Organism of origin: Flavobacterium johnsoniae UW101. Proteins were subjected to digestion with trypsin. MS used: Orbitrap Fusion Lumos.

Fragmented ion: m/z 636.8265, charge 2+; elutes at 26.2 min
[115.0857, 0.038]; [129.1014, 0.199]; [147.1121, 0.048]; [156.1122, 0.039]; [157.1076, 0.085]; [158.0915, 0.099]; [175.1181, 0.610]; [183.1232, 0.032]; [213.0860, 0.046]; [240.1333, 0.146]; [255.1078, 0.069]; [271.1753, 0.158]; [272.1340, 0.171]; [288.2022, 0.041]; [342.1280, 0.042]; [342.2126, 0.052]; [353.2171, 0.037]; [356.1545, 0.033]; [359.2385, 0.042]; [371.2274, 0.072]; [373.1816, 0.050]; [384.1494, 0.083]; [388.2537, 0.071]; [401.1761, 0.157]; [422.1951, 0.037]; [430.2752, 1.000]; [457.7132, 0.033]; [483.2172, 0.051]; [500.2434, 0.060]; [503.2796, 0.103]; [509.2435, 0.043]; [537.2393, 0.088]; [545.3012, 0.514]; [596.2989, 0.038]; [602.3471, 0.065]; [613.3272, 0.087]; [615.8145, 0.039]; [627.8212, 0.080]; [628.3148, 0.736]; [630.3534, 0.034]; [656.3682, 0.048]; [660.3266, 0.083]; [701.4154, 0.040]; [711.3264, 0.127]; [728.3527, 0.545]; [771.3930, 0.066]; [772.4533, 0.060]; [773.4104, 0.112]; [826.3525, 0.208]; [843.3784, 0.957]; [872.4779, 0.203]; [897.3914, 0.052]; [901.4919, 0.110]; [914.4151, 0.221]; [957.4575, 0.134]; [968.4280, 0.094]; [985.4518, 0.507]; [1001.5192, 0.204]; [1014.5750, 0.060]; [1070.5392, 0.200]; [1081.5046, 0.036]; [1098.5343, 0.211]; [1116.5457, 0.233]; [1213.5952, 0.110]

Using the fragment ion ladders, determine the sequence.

Charge 2+ and m/z 636.8265 put the neutral mass of the precursor at 1271.638 Da.

y series from the C-terminal end, starting value H2O + H+ (19.018):
y1 175.1181: +156.1003 = R
y2 288.2022: +113.0841 = L/I
y3 359.2385: +71.0363 = A
y4 430.2752: +71.0367 = A
y5 545.3012: +115.0260 = D
y6 660.3266: +115.0254 = D
y7 773.4104: +113.0838 = L/I
y8 872.4779: +99.0675 = V
y9 1001.5192: +129.0413 = E
y10 1116.5457: +115.0265 = D
Last y -> MH+ (whole peptide): 156.10 = R

b ladder (N-terminus first), start = proton (1.007):
b2 272.1340: +271.1267 = a gap that could be D + R
b3 401.1761: +129.0421 = E
b4 500.2434: +99.0673 = V
b5 613.3272: +113.0838 = L/I
b6 728.3527: +115.0255 = D
b7 843.3784: +115.0257 = D
b8 914.4151: +71.0367 = A
b9 985.4518: +71.0367 = A
b10 1098.5343: +113.0825 = L/I
The gap from the last b ion to the whole peptide (MH+, less water) is 156.10, which corresponds to R

matched_peptide = RDEVLDDAAIR; calculated_mass = 1271.647 Da. The steps do not tell L from I, so the letters chosen there are not shown by the ladders.

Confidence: 99%
Fragment matches: y4 (430.2752); b7 (843.3784); precursor-NH3++ (628.3148); y1 (175.1181); b6 (728.3527); y5 (545.3012); b9 (985.4518); y10 (1116.5457); b8 (914.4151); b10 (1098.5343); b7-NH3 (826.3525); y9 (1001.5192); y8 (872.4779); a10 (1070.5392); b2 (272.1340); y2-NH3 (271.1753); b3 (401.1761); a9 (957.4575); b6-NH3 (711.3264); y7 (773.4104); y1-NH3 (158.0915); b9-NH3 (968.4280); b5 (613.3272); y1-H2O (157.1076); y6 (660.3266); b3-NH3 (384.1494); precursor-H2O++ (627.8212); b2-NH3 (255.1078); b4 (500.2434); y3-NH3 (342.2126); b8-NH3 (897.3914); b4-NH3 (483.2172); a3 (373.1816); y3 (359.2385); y2 (288.2022); b5-NH3 (596.2989); b7++ (422.1951); b10-NH3 (1081.5046); b8++ (457.7132)